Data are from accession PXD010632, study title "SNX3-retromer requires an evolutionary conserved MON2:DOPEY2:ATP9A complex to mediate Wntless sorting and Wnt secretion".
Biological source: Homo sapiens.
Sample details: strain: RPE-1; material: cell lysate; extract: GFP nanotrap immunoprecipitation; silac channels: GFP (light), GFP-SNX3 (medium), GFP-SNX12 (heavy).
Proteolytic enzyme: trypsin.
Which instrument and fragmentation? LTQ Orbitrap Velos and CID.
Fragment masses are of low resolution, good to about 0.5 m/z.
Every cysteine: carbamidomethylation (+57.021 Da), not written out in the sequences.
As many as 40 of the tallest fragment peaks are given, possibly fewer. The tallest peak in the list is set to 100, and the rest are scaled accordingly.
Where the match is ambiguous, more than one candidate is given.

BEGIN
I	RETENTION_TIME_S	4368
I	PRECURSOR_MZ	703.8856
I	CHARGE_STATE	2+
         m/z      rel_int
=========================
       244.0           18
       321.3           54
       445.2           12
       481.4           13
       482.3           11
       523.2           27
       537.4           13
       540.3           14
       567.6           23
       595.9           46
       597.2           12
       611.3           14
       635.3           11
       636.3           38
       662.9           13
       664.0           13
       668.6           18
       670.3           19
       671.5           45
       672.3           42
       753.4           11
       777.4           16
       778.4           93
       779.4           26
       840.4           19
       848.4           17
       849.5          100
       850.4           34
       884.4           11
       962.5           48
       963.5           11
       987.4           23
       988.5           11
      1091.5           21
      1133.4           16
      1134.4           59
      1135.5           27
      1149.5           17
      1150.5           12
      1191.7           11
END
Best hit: SEVELAAALSDK[Label:13C(6)15N(2)]R[Label:13C(6)15N(4)], confident, 99%
Elemental formula: C46[13C]12H101N11[15N]6O22 | Calculated mass: 1405.7532 Da | Share of listed intensity explained: 55% | Bonds covered: 8 of 12 | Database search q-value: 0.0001 | Protein match: Lamin-B2 (LMNB2, Q03252) | Protein's organism: Homo sapiens | Precursor neutral mass: 1405.757 Da | Residues whose order the peaks leave open: S1-E2, S10-D11, K12-R13
Matched peaks: y2 (321.3); b4 (445.2); y4 (523.2); y10-H2O²⁺ (537.4); b5-H2O (540.3); y11²⁺ (595.9); b6-H2O (611.3); y5 (636.3); b8-H2O (753.4); y7 (778.4); y7 isotope (779.4); y8 (849.5); y8 isotope (850.4); b9 (884.4); y9 (962.5); y9 isotope (963.5); y10 (1091.5)